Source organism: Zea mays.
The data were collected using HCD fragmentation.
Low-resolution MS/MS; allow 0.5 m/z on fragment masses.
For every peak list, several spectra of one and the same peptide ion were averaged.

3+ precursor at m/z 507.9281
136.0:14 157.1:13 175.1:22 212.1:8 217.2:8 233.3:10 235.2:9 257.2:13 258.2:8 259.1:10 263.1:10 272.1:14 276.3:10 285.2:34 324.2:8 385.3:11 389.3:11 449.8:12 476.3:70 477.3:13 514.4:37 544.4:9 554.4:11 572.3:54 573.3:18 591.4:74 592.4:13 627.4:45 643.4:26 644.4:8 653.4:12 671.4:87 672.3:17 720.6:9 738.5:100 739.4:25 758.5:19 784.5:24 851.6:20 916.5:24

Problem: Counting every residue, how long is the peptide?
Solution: A total of 13 residues.

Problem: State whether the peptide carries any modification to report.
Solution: No reportable modification.

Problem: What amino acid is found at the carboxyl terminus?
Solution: Arginine (R).

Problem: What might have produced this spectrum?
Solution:
- HFTGEVIFDSITR (0.99)

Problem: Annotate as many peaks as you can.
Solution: 157.1 [y1-H2O]; 175.1 [y1]; 257.2 [a2]; 276.3 [y2]; 285.2 [b2]; 389.3 [y3]; 476.3 [y4]; 477.3 [y4 iso1]; 554.4 [b5-H2O]; 572.3 [b5]; 591.4 [y5]; 592.4 [y5 iso1]; 671.4 [b6]; 672.3 [b6 iso1]; 738.5 [y6]; 739.4 [y6 iso1]; 784.5 [b7]; 851.6 [y7]

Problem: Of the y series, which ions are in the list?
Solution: y1, y2, y3, y4, y5, y6 and y7.

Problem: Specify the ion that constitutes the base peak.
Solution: The signal at m/z 738.5 is annotated y6: the last 6 residues (FDSITR), charge 1+.